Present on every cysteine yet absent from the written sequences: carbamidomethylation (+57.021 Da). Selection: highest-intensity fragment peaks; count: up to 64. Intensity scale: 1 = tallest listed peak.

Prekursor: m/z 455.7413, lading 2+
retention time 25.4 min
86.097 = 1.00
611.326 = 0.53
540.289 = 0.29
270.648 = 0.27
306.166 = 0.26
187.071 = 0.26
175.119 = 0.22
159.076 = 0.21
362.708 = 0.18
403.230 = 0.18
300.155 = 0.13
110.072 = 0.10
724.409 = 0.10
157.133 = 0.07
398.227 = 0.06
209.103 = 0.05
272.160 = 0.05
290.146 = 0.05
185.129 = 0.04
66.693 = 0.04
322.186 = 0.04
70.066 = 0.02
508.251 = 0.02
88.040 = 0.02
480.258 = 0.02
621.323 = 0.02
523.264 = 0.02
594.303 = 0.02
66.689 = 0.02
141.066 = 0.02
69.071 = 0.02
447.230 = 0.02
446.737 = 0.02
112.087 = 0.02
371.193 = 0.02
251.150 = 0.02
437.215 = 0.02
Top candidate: DAIAHLDR
Conf.: confident
Alternatives: nothing close
PTMs: none; Molecular formula: C38H63N13O13; Precursor error: +1.3 ppm; Cleavages seen: 7 of 7
Interpreted peaks: 175.12 [y1], 290.15 [y2], 403.23 [y3], 540.29 [y4], 270.65 [y4++], 611.33 [y5], 306.17 [y5++], 724.41 [y6], 362.71 [y6++], 398.23 [y7++], 187.07 [b2], 300.16 [b3], 371.19 [b4], 508.25 [b5], 523.26 [y4-NH3], 594.30 [y5-NH3], 88.04 [a1], 159.08 [a2], 272.16 [a3], 480.26 [a5], 446.74 [precursor-H2O++], 447.23 [precursor-NH3++], 157.13 [int AI-CO], 185.13 [int AI], 209.10 [int AH], 251.15 [int HL], 322.19 [int IAH], 437.22 [int AHLD], 86.10 [imm. L/I], 110.07 [imm. H], 112.09 [imm. R-NH3]

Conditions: The biological material was derived from Giardia lamblia ATCC 50803. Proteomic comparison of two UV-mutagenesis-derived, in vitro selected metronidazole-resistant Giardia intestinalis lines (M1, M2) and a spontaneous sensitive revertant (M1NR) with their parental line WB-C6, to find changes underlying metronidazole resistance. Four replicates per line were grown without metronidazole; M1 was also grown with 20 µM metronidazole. The sample: material: trophozoite cells; medium: TYI-S-33; strain: WB-C6; genotype: parental, metronidazole sensitive. The proteins were cleaved with trypsin. Mass spectrometer Q Exactive Plus, fragmentation HCD.